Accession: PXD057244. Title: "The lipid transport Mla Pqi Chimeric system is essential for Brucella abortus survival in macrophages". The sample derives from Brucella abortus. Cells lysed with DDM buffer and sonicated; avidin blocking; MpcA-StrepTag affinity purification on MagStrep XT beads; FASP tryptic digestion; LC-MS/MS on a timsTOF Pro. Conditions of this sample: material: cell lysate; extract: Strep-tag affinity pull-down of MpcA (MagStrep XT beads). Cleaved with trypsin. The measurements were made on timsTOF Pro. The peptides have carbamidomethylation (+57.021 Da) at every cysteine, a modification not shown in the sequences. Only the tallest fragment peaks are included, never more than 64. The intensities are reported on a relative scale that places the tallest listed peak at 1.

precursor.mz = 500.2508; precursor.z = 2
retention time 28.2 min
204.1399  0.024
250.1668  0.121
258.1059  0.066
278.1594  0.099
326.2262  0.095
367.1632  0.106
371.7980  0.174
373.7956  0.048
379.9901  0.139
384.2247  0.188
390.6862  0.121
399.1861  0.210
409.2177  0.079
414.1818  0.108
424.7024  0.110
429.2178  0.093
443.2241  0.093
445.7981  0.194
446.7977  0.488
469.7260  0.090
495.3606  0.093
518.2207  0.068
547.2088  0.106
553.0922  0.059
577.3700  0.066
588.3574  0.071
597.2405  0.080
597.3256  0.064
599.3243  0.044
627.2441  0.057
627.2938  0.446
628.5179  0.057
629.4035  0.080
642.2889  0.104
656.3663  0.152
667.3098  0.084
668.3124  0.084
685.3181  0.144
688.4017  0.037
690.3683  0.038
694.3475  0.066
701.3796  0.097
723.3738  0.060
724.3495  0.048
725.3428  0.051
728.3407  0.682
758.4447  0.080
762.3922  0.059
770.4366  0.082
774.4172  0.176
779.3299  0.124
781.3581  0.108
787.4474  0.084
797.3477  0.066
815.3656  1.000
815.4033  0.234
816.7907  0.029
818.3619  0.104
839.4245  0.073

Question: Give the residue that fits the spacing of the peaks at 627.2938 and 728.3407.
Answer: The peaks are 101.0469 apart, matching threonine (T) with residue mass 101.0477.

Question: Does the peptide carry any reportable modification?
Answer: None.

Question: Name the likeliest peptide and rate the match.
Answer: ALSTSMFSR, very strong

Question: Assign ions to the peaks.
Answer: 409.2177: y3; 627.2938: y5; 728.3407: y6; 815.3656: y7; 797.3477: y7-H2O; 399.1861: y7-H2O²⁺

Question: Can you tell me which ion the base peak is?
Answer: The ion y7 gives the peak at m/z 815.3656; it corresponds to the last 7 residues (STSMFSR), charge 1+.

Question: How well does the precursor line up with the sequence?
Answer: Using the theoretical m/z of 500.2500, one obtains an error of +1.5 ppm.